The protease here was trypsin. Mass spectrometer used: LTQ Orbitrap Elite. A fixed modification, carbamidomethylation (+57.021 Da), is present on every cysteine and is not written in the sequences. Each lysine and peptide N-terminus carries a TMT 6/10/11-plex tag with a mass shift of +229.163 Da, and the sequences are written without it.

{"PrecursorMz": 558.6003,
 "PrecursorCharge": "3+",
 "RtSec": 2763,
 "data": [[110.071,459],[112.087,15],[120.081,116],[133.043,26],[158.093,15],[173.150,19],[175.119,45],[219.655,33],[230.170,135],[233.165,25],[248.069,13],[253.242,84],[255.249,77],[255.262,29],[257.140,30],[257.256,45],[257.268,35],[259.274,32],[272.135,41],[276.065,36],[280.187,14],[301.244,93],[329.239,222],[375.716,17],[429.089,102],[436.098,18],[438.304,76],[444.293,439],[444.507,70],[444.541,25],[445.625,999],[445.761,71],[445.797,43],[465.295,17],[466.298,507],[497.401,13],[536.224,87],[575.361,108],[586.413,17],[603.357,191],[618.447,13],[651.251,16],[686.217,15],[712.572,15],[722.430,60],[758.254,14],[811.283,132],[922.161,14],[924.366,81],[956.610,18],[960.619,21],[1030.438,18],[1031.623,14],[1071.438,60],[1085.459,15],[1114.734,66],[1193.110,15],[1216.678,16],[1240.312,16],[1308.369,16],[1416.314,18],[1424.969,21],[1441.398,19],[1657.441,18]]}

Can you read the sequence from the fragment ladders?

Given a precursor m/z of 558.6003 and a charge of 3+, the neutral mass equals 1672.779 Da.

The y series goes from the C-terminus, and its starting value is water plus a proton (19.018):
y1 175.119: +156.101 = R
y ion 536.224: +361.105 = a gap, left open
y ion 651.251: +115.027 = D
y ion 811.283: +160.032 = C(+57.02)
y ion 924.366: +113.083 = L/I
y ion 1071.438: +147.072 = F
From the end of the y ladder to the whole peptide (MH+): 602.35 = a gap, left open

b ladder as read from the N-terminus, with a proton (1.007) as the base:
b1 329.239: +328.232 = V with the terminal +229.16
b2 466.298: +137.059 = H
b3 603.357: +137.059 = H

What the steps support is VHHFLCD(361.105 Da)R; they leave the rest open. L stands for leucine or isoleucine, which have the same mass.

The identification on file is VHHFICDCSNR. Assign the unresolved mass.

- C[Carbamidomethyl]SN: calculated 361.106, observed 361.105
Calculated mass 1672.777 Da; observed 1672.779 Da.

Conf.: almost certain
Peak labels:
- immonium H, 110.071
- immonium R-17, 112.087
- immonium F, 120.081
- immonium C(cam), 133.043
- y1-17, 158.093
- y1, 175.119
- cleaved tag, 230.170
- int. CS, 248.069
- y2-17, 272.135
- int. CD, 276.065
- a1, 301.244
- b1, 329.239
- b4^2, 375.716
- int. CDC, 436.098
- a2, 438.304
- b2, 466.298
- y4, 536.224
- a3, 575.361
- b3, 603.357
- y5, 651.251
- y6, 811.283
- y7, 924.366
- y8, 1071.438